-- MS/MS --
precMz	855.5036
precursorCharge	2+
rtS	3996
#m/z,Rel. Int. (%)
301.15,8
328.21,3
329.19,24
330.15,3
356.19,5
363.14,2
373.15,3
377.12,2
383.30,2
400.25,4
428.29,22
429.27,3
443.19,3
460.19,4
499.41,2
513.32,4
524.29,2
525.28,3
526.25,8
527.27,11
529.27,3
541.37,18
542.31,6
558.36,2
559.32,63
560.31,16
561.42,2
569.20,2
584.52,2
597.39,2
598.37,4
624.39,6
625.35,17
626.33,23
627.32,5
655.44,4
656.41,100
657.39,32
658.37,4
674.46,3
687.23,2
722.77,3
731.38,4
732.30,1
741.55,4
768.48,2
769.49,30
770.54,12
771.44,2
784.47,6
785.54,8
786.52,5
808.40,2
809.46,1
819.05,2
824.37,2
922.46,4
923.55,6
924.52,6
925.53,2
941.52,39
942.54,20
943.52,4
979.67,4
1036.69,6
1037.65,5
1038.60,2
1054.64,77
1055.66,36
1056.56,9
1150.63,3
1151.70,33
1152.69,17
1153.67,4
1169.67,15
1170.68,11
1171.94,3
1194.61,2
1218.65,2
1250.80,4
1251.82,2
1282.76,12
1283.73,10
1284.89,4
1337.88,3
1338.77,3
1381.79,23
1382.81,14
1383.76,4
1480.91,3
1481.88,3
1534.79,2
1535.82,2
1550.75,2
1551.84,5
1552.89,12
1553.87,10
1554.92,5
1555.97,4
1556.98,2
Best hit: (tmt)-VVLDLPLGDVSPTR
Match confidence: 0.99
Modified residues: a TMT 6/10/11-plex tag on the N-terminus
Chemical formula: C74[13C]4H133N18[15N]O23
Matched intensity: 74%
Bonds covered: 10 of 13
From protein: ATP-grasp domain-containing protein (PECAL_1P30000, A0A8J2WTF3)
Location: 308-321
Measured neutral mass: 1708.993 Da
Stretches of unproven order: P6-L7, P12-R14
Annotation:
301.15,a1
329.19,b1
356.19,y3-NH3
373.15,y3
400.25,a2
428.29,b2
429.27,b2 iso1
443.19,y4-NH3
460.19,y4
513.32,a3
541.37,b3
559.32,y5
560.31,y5 iso1
656.41,b4
657.39,b4 iso1
674.46,y6
731.38,y7
732.30,y7 iso1
741.55,a5
769.49,b5
770.54,b5 iso1
923.55,y9-H2O
924.52,y9-NH3
925.53,y9-NH3 iso1
941.52,y9
942.54,y9 iso1
979.67,b7
1036.69,b8
1054.64,y10
1055.66,y10 iso1
1151.70,b9
1152.69,b9 iso1
1169.67,y11
1170.68,y11 iso1
1250.80,b10
1251.82,b10 iso1
1282.76,y12
1283.73,y12 iso1
1337.88,b11
1338.77,b11 iso1
1381.79,y13
1382.81,y13 iso1

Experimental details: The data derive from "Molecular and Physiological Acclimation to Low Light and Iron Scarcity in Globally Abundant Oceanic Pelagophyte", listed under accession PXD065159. The sample material stems from Pelagomonas calceolata. Recorded for this sample: strain: CCMP1756; material: cells; medium: Aquil synthetic seawater; mixed conditions: iron replete, deplete and resupply at high and low light, day and night, plus pooled reference; fraction: 4. The proteins were cleaved with trypsin. Tandem mass spectra were obtained on LTQ Orbitrap Velos by means of CID fragmentation. MS2 resolution: low (0.5 m/z tolerance).